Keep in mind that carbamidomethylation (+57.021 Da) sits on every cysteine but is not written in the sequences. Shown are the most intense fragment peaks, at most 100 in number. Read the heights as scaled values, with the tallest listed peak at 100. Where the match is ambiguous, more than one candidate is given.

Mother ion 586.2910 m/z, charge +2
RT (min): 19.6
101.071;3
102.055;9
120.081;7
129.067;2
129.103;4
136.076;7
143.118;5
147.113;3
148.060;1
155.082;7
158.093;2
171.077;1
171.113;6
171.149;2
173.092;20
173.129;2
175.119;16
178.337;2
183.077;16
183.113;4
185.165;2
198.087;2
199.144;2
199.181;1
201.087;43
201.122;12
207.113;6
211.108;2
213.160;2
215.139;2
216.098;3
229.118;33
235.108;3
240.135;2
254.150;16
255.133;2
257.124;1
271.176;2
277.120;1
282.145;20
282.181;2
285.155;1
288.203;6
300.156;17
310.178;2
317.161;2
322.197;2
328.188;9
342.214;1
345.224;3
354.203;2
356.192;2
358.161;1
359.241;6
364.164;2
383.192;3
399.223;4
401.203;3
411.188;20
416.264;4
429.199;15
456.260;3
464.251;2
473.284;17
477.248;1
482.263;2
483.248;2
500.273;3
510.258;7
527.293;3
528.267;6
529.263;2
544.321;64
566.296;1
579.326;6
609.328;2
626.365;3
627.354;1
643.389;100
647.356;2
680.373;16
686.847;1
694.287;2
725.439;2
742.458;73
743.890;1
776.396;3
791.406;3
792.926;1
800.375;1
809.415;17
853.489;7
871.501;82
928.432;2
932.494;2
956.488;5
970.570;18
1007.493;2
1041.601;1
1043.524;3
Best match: GASFETYAGIR
Confidence in the match: 90%
Elemental formula: C52H78N14O17; Calculated monoisotopic mass: 1170.5669 Da; Mass error: +0.4 ppm; Share of listed intensity explained: 13%; Cleavages seen: 9 of 10; Species: Vibrio cholerae; Precursor neutral mass: 1170.567 Da; Order not fixed by the main ion series: G1-A2
Fragment ions: 175.119 (y1) | 288.203 (y2) | 345.224 (y3) | 416.264 (y4) | 579.326 (y5) | 680.373 (y6) | 809.415 (y7) | 956.488 (y8) | 1043.524 (y9) | 129.067 (b2) | 216.098 (b3) | 158.093 (y1-NH3) | 271.176 (y2-NH3) | 791.406 (y7-H2O) | 198.087 (b3-H2O) | 101.071 (a2) | 102.055 (imm E) | 120.081 (imm F) | 136.076 (imm Y)
Probable second peptide in the scan: EAVEVVANAIR (2+, m/z 585.83): 201.087 (b2) | 300.156 (b3) | 359.241 (y3) | 429.199 (b4) | 473.284 (y4) | 528.267 (b5) | 544.321 (y5) | 643.389 (y6) | 742.458 (y7) | 871.501 (y8) | 970.570 (y9) | 1041.601 (y10)

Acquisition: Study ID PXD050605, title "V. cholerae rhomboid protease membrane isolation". The sample was sourced from Vibrio cholerae O1 biovar El Tor str. N16961. Sample conditions: strain: N16961; material: membrane fraction; fraction: gel band 10. Cleaved with trypsin. Note that the instrument was Orbitrap Fusion Lumos.